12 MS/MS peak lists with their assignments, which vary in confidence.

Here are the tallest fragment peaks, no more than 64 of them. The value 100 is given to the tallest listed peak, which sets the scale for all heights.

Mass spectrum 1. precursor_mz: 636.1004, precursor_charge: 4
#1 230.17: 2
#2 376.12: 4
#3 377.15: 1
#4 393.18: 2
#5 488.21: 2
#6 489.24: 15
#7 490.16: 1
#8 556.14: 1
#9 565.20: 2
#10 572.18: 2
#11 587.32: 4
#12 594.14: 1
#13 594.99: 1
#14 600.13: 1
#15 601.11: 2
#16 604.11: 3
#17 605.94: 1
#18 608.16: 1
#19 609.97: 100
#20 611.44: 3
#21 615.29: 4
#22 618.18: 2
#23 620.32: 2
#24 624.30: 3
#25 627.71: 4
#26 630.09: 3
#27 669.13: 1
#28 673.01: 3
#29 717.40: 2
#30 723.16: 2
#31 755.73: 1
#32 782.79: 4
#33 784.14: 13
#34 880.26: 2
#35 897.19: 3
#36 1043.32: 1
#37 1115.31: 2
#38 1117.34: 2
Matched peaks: -
Shortlist: unknown

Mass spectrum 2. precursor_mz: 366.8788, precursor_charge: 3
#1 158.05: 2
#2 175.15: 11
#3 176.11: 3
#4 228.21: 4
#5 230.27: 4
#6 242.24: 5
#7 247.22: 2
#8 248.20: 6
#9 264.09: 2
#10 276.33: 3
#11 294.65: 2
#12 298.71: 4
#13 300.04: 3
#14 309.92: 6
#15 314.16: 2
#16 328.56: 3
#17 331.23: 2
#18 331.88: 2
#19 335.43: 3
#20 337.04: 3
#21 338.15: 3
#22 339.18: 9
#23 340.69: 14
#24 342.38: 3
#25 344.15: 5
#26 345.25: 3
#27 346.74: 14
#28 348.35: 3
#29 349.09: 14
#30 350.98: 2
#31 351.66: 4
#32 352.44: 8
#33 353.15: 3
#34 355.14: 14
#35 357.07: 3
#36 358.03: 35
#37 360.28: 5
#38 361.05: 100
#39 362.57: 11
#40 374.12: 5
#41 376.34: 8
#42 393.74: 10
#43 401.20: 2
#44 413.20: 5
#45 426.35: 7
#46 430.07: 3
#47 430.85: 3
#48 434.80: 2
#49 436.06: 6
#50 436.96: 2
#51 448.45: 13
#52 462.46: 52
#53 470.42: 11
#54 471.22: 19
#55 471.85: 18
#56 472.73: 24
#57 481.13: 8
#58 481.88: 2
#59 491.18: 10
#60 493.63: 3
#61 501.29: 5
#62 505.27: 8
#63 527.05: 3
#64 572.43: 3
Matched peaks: -
Shortlist: unassigned

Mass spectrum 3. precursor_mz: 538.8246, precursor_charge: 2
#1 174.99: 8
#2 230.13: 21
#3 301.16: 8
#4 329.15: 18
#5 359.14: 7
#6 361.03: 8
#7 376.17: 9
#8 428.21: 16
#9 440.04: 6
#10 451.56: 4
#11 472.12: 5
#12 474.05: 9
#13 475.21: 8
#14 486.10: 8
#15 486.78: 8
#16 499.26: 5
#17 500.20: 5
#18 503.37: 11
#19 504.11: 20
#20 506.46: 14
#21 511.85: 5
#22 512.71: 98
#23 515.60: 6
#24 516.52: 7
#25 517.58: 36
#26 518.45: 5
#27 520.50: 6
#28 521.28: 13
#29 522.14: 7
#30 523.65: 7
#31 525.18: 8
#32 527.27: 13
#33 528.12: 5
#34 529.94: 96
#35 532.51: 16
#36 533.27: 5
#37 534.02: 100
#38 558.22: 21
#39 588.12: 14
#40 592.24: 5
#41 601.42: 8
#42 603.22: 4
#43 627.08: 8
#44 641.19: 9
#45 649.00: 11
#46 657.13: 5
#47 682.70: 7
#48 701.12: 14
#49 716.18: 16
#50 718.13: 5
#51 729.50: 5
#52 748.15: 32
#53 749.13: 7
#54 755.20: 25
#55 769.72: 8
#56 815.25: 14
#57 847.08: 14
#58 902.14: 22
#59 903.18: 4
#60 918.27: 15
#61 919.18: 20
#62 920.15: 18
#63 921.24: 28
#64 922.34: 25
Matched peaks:
- 529.94: precursor-H2O^2+
- 748.15: y_6
- 755.20: b_5
- 902.14: b_6
- 329.15: b_1
- 428.21: b_2
- 527.27: b_3
- 649.00: y_5
- 641.19: b_4
- 301.16: a_1
- 174.99: y_1
- 749.13: y_6 M+1
- 528.12: b_3 M+1
- 499.26: a_3
- 903.18: b_6 M+1
Shortlist:
1. (tmt)-VVVNNFR (confidence 0.70)
2. none of these (confidence 0.30)

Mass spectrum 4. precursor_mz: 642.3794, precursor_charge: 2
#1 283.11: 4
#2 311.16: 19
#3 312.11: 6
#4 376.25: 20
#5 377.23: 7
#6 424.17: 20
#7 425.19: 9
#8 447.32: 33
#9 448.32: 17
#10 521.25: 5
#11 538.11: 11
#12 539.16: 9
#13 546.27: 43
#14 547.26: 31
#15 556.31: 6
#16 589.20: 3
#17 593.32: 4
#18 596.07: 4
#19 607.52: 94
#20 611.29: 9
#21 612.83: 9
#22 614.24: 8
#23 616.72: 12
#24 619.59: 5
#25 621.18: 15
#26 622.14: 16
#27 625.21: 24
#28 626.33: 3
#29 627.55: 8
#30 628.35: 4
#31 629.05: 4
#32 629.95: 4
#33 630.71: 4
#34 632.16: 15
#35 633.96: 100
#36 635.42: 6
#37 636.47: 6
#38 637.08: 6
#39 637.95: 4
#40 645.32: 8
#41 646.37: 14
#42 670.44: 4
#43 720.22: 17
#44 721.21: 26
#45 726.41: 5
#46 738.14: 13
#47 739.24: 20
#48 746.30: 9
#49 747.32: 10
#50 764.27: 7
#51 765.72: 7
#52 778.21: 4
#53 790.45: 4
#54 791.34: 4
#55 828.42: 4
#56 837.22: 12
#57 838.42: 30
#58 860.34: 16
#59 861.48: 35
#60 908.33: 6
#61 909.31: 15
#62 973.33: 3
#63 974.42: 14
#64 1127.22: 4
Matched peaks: -
Shortlist: no confident match

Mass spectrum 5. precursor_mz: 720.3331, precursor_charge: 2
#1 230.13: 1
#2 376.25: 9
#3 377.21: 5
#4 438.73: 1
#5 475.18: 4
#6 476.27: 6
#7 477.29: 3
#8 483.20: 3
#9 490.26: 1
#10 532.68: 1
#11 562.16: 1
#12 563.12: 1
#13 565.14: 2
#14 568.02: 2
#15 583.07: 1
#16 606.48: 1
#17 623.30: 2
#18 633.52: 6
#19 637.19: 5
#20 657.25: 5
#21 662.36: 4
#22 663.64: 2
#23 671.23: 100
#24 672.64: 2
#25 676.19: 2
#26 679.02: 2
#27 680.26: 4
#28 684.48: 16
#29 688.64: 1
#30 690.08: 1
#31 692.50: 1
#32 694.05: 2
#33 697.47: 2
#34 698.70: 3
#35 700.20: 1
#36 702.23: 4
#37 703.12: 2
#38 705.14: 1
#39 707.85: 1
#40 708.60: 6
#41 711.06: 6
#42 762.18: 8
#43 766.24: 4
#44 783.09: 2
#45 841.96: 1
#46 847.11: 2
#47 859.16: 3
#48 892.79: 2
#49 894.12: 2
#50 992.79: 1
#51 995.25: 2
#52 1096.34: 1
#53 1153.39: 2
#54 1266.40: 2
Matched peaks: -
Shortlist: no confident match

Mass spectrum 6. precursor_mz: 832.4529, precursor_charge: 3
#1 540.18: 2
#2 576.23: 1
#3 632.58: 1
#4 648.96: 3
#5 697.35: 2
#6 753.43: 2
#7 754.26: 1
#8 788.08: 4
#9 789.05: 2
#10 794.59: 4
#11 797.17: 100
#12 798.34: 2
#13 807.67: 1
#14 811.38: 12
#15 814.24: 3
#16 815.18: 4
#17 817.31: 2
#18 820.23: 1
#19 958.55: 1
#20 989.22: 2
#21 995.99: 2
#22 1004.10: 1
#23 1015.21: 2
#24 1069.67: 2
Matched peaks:
- 811.38: b_12^2+
Shortlist:
1. (tmt)-RNPLEAIQLELDTVNAQADR (confidence 0.85)
2. none of these (confidence 0.15)
Elemental formula: C103[13C]4H180N31[15N]O36

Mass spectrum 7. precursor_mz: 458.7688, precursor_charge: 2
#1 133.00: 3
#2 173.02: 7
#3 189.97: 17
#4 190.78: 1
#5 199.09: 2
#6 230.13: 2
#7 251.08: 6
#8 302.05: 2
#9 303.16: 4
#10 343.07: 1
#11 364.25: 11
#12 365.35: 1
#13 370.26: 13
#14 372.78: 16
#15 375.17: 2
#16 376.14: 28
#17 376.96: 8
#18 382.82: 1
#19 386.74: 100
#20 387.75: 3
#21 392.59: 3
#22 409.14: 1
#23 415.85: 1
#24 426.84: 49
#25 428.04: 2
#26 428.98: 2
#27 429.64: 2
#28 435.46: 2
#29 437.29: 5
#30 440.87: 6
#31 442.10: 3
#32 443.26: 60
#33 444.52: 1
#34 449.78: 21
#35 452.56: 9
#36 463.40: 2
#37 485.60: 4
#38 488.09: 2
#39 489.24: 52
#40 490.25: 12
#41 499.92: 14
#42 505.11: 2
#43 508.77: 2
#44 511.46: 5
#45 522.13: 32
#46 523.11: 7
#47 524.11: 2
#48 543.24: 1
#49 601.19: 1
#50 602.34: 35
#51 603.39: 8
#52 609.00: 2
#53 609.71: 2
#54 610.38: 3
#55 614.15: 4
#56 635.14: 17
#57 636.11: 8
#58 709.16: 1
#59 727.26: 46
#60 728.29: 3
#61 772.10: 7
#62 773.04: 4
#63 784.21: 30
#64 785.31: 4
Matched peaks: -
Shortlist: not identified

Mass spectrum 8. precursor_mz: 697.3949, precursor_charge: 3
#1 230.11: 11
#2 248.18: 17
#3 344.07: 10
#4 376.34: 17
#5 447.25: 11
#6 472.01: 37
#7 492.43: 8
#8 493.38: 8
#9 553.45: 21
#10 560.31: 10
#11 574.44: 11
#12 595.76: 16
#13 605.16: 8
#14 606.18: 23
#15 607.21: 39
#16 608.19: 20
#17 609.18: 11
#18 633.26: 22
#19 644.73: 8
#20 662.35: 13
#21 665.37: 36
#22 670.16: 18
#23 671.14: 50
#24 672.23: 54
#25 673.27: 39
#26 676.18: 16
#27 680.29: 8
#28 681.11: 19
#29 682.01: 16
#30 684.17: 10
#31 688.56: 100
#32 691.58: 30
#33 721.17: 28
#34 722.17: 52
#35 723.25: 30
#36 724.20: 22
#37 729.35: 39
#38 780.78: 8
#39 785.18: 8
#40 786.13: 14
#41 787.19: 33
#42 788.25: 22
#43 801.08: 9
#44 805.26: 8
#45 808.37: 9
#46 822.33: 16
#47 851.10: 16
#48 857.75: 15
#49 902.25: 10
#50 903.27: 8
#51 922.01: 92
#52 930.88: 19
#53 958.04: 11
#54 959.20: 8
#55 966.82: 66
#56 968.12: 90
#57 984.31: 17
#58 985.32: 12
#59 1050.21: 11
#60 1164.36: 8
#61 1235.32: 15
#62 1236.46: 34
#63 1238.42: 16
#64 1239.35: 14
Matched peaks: -
Shortlist: no confident match

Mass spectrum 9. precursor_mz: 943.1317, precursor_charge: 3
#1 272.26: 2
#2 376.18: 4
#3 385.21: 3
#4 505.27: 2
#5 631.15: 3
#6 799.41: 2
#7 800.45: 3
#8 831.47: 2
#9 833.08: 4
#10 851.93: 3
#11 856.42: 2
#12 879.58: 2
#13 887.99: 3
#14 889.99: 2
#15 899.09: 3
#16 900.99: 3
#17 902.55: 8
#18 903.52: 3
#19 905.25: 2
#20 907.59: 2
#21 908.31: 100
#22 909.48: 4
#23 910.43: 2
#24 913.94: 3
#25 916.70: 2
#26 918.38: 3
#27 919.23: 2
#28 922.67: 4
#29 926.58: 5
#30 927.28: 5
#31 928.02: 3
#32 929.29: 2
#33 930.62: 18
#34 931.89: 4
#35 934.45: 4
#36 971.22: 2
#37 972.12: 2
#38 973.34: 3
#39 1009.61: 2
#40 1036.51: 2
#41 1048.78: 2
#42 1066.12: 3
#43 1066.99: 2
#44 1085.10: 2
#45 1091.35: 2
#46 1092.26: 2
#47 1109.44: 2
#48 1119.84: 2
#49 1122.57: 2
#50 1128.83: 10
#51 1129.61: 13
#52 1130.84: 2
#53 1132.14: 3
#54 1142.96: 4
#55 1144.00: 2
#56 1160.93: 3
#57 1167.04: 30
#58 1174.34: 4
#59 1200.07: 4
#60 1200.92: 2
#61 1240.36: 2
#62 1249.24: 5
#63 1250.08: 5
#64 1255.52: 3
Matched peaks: -
Shortlist: unidentified

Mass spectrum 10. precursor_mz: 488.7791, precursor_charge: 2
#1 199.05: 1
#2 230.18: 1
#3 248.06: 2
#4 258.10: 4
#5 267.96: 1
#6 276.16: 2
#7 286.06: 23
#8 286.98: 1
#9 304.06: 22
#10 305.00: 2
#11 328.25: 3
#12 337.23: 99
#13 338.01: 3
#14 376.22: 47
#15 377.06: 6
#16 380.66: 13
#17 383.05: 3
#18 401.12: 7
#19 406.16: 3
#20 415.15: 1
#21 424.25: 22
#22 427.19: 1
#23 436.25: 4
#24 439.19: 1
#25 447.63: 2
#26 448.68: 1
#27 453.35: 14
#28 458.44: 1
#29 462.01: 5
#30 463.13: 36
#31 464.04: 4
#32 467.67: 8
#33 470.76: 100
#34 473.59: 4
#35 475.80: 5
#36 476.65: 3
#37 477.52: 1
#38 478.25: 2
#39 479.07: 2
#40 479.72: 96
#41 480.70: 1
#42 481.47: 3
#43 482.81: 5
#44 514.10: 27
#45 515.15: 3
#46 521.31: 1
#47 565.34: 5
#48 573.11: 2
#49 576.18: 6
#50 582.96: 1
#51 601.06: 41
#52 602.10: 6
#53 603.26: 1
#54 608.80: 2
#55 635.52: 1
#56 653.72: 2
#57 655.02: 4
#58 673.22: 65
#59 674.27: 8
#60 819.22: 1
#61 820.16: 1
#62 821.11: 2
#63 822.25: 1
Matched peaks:
- 337.23: y_4^2+
- 479.72: precursor-H2O^2+
- 673.22: y_4
- 376.22: y_1
- 601.06: b_6
- 463.13: y_2
- 514.10: b_5
- 286.06: b_3-H2O
- 424.25: y_6^2+
- 304.06: b_3
- 380.66: y_5^2+
- 674.27: y_4 M+1
- 401.12: b_4
- 576.18: y_3
- 377.06: y_1 M+1
- 602.10: b_6 M+1
- 464.04: y_2 M+1
- 383.05: b_4-H2O
- 515.15: b_5 M+1
Shortlist:
1. (ac)-SSSPLSK(tmt) (confidence 0.90)
Elemental formula: C39[13C]4H74N9[15N]O15

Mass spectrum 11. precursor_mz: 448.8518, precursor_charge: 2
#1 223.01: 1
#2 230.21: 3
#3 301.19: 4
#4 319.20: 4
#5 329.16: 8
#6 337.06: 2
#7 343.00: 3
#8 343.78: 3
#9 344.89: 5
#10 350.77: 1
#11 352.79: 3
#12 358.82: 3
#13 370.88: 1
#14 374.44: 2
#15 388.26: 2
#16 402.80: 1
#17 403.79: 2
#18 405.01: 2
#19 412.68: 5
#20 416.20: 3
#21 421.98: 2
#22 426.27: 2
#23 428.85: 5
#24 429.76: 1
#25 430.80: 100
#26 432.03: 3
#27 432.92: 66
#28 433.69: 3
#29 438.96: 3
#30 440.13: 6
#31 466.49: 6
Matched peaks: -
Shortlist: not identified

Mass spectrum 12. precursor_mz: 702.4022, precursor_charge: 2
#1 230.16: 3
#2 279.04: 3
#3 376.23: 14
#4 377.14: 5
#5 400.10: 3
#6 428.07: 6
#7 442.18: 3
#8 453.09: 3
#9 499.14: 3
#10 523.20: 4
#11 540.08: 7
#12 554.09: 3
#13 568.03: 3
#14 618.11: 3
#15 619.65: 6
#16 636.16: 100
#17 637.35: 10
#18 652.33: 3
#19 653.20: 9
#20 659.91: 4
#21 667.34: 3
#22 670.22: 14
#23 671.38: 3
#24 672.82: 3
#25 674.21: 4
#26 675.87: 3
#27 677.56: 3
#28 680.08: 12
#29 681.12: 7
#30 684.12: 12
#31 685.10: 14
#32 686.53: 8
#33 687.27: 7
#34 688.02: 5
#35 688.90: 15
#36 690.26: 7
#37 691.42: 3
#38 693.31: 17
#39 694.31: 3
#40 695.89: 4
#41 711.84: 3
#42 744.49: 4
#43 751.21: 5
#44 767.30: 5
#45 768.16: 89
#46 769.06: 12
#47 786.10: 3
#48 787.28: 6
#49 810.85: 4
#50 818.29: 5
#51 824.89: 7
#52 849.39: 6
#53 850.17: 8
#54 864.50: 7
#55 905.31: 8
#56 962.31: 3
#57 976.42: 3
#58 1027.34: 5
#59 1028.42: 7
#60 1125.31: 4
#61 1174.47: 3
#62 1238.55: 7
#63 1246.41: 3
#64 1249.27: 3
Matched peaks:
- 636.16: y_3
- 768.16: b_4
- 693.31: precursor-H2O^2+
- 376.23: y_1 or y_4^2+
- 769.06: b_4 M+1
- 637.35: y_3 M+1
- 653.20: b_3
- 1028.42: b_6
- 540.08: b_2
- 1027.34: y_6
- 751.21: y_4
Shortlist:
1. (tmt)-FYIDPYK(tmt) (confidence 0.65)
2. none of these (confidence 0.35)

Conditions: The material is from Mus musculus. Protein cleavage by trypsin. Fragmentation used: CID. Expect fragment mass errors of up to 0.5 m/z.